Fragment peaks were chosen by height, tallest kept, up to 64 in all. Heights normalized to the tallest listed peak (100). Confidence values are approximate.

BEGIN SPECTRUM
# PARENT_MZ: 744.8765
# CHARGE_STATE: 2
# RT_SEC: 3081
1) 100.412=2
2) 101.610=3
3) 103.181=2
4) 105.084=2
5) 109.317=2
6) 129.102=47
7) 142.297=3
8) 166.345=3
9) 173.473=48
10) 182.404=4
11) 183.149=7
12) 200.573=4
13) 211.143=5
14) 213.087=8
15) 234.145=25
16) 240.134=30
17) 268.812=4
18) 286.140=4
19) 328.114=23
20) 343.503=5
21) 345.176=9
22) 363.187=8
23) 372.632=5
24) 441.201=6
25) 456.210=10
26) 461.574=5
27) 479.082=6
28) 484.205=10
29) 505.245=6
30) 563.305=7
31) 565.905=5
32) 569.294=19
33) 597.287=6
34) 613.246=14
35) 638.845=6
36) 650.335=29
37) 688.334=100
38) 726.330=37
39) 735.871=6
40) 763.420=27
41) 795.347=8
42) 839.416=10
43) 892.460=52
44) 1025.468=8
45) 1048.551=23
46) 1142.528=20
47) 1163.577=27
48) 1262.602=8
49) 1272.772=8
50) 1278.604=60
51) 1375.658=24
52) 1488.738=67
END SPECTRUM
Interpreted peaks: 234.15: y2, 363.19: y3, 563.31: y5, 650.34: y6, 763.42: y7, 892.46: y8, 1048.55: y10, 1163.58: y11, 1278.60: y12, 1375.66: y13, 688.33: y13(2+), 211.14: b2, 441.20: b4, 597.29: b6, 726.33: b7, 839.42: b8, 345.18: y3-H2O, 183.15: a2, 569.29: a6, 735.87: precursor-H2O(2+), 1488.74: precursor, 213.09: int PD, 286.14: int GVE, 328.11: int PDD, 484.21: int PDDGV, 613.25: int PDDGVE
Ranked matches: {"LPDDGVELSTVEKS": "confident, 99%"}
Mods: none; Formula: C63H105N15O26; Error: +2.0 ppm; Cleavages seen: 10 of 13; From protein: Serpin B9 (SERPINB9, P50453); Residues: 232-245; Taxon: Homo sapiens; Neutral mass: 1487.738 Da; Order not fixed by the main ion series: G5-V6, T10-V11, K13-S14

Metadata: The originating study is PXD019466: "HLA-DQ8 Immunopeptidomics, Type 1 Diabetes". The sample is from Homo sapiens. Cells lysed, HLA-DQ purified with anti-DQ antibody (SPV-L3), peptides eluted with acetic acid, RP-HPLC fractionated, concatenated fractions analysed by nanoLC on Orbitrap Fusion, data-dependent acquisition. Sample conditions: material: B lymphoblastoid cells (EBV-transformed), HLA-DQ8 immunopurified peptides; extract: anti-HLA-DQ immunoaffinity, acid elution. Note that the peptides were measured with no protease digestion. Acquired on Orbitrap Fusion.